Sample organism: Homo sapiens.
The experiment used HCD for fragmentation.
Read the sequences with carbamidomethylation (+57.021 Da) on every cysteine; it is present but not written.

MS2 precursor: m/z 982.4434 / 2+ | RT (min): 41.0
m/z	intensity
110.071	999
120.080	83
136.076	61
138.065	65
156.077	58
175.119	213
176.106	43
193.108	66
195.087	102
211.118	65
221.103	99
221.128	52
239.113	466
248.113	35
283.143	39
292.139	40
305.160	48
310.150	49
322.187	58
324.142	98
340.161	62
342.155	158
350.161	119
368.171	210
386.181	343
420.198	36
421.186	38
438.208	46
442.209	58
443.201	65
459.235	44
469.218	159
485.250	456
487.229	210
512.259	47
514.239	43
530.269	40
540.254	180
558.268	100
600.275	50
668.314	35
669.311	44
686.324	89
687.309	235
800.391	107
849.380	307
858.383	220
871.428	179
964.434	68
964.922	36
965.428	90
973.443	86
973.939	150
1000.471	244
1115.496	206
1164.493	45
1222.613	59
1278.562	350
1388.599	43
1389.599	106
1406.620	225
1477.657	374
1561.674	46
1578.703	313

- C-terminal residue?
  R = arginine.

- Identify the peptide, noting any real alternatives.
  {"FTHTAQYDEAISDYFR": 0.99}

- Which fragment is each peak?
  - 110.07: imm(H)
- 120.08: imm(F)
- 136.08: imm(Y)
- 175.12: y1+
- 211.12: int(TH-CO)
- 221.10: int(TH-H2O)
- 221.13: a2+
- 239.11: int(TH)
- 292.14: int(HTA-H2O)
- 305.16: y2-NH3+
- 310.15: int(HTA)
- 322.19: y2+
- 340.16: int(THT)
- 368.17: b3-H2O+
- 386.18: b3+
- 438.21: int(HTAQ)
- 459.24: a4+
- 469.22: b4-H2O+
- 485.25: y3+
- 487.23: b4+
- 530.27: a5+
- 540.25: b5-H2O+
- 558.27: b5+
- 600.28: y4+
- 668.31: b6-H2O+
- 686.32: b6+
- 687.31: y5+
- 800.39: y6+
- 849.38: b7+
- 858.38: y14++
- 871.43: y7+
- 973.44: parent-H2O++
- 973.94: parent-H2O++ isotope
- 1000.47: y8+
- 1115.50: y9+
- 1164.49: b10+
- 1278.56: y10+
- 1388.60: y11-H2O+
- 1389.60: y11-NH3+
- 1406.62: y11+
- 1477.66: y12+
- 1561.67: y13-NH3+
- 1578.70: y13+

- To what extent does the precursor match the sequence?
  Theoretical m/z = 982.4447, thus error = -1.3 ppm.

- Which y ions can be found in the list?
  y1, y2, y3, y4, y5, y6, y7, y8, y9, y10, y11, y12, y13 and y14.

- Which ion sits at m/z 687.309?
  The identity of the m/z 687.309 peak is y5+: the last 5 residues (SDYFR), charge 1+.